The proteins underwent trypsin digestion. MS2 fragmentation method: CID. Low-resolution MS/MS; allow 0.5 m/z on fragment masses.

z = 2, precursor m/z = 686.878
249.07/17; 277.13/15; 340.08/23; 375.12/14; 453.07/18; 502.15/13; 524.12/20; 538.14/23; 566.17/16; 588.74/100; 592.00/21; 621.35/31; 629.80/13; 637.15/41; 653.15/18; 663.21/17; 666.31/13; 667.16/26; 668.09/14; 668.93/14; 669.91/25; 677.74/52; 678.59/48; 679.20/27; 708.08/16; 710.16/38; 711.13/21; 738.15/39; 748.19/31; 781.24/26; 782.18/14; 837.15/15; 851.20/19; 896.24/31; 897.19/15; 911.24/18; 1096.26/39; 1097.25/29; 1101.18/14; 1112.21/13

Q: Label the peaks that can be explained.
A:
y_3 +HAL 340.08
y_4 +I 453.07
y_5 +I 566.17
y_6 +A 637.15
y_8 +GS 781.24
y_9 +D 896.24
y_11 +SL 1096.26
b_5 592.00
a_2 249.07
b_12^2+ or y_12-H2O^2+ 621.35
p-H2O^2+ 677.74
y_8 isotope 782.18
y_9 isotope 897.19
y_11 isotope 1097.25

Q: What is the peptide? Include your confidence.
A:
1) LYSLDGSAIIHAL, secure

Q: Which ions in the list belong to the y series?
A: y3, y4, y5, y6, y8, y9 and y11.

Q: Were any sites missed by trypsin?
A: Missed sites: 0.

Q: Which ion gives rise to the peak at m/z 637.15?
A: The peak at m/z 637.15 comes from y_6, that is, the last 6 residues (AIIHAL), charge 1+.